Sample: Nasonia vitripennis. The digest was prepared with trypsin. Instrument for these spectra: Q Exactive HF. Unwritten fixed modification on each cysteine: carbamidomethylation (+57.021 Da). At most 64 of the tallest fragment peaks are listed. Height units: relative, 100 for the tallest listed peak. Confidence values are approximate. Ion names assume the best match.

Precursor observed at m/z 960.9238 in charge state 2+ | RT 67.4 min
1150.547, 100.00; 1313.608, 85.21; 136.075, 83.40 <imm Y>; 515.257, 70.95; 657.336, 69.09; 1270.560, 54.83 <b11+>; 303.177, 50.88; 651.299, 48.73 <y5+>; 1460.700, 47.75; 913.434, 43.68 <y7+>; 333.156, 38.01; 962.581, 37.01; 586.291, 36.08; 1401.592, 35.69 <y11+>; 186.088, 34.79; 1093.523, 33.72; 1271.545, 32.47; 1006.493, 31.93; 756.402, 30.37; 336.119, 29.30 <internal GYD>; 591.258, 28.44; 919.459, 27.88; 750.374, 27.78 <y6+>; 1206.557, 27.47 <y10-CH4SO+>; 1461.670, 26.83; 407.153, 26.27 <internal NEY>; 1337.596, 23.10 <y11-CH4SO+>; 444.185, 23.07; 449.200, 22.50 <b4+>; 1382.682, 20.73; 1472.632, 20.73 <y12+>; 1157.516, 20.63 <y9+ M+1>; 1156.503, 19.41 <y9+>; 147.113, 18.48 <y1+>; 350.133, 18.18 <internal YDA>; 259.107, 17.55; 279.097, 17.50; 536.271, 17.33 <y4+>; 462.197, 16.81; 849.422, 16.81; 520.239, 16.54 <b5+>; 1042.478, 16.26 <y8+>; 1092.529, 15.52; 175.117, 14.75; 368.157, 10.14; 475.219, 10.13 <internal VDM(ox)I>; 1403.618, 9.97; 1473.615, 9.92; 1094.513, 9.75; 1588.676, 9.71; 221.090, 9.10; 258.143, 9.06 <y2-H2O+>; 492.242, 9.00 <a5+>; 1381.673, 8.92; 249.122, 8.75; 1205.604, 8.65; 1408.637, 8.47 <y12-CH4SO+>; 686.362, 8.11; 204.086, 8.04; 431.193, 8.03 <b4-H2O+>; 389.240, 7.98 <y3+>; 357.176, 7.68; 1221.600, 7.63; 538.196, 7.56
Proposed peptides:
- LGYDAMNNEYVDM(ox)IEK - 99%
Calculated mass: 1919.8281 Da | Mass error: +2.6 ppm | Intensity explained: 37% | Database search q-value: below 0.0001 | Source protein: Heat shock protein 60 (100114031, A0A7M7G1E7) | Location: 496-511 | Precursor neutral mass: 1919.833 Da | Order not fixed by the main ion series: L1-D4, M6-N7, I14-E15
Likely interfering peptide: EFGQFYGSSYVAAPDGAR, 2+, precursor 961.44. Ions: y1+ (175.12) | y3+ (303.18) | b4+ (462.20) | y5+ (515.26) | y6+ (586.29) | y8+ (756.40) | y9+ (919.46) | y10+ (1006.49) | y11+ (1093.52) | y12+ (1150.55) | y13+ (1313.61)